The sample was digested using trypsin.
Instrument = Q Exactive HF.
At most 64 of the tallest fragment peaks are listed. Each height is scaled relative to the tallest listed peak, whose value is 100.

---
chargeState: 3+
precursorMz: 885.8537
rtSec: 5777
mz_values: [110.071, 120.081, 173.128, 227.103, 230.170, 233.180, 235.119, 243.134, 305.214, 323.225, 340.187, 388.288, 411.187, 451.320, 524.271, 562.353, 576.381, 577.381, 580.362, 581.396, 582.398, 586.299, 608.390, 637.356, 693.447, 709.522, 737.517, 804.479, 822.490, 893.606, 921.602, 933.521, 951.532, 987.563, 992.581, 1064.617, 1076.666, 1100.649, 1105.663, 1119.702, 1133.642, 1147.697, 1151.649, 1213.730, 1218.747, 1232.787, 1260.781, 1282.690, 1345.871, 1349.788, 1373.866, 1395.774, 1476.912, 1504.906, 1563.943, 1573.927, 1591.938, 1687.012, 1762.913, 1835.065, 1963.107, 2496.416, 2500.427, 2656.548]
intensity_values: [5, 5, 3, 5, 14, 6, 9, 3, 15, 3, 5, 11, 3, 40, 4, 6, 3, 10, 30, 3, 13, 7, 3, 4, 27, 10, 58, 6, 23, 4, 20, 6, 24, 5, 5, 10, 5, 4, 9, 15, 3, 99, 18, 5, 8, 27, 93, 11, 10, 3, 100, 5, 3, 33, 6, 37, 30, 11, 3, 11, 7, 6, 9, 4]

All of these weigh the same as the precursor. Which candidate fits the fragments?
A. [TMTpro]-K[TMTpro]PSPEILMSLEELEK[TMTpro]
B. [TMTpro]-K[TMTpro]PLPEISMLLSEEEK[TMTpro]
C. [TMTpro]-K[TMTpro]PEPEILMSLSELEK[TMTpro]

A, sequence [TMTpro]-K[TMTpro]PSPEILMSLEELEK[TMTpro]. Count the b and y ions that match: 17 for A, 7 for B and 6 for C.

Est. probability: 99%
Ion assignments:
- int PE, 227.103
- int EI, 243.134
- whole tag, 305.214
- int PEI, 340.187
- int PSPE, 411.187
- y1, 451.320
- int PSPEI, 524.271
- y2-H2O, 562.353
- y2, 580.362
- int PSPEIL, 637.356
- y3, 693.447
- a1, 709.522
- b1, 737.517
- y4-H2O, 804.479
- y4, 822.490
- a3, 893.606
- b3, 921.602
- y5-H2O, 933.521
- y5, 951.532
- y6, 1064.617
- a5, 1119.702
- y7-H2O, 1133.642
- b5, 1147.697
- y7, 1151.649
- a6, 1232.787
- b6, 1260.781
- y8, 1282.690
- a7, 1345.871
- b7, 1373.866
- y9, 1395.774
- a8, 1476.912
- b8, 1504.906
- a9, 1563.943
- b9-H2O, 1573.927
- b9, 1591.938
- b10-H2O, 1687.012
- b12, 1963.107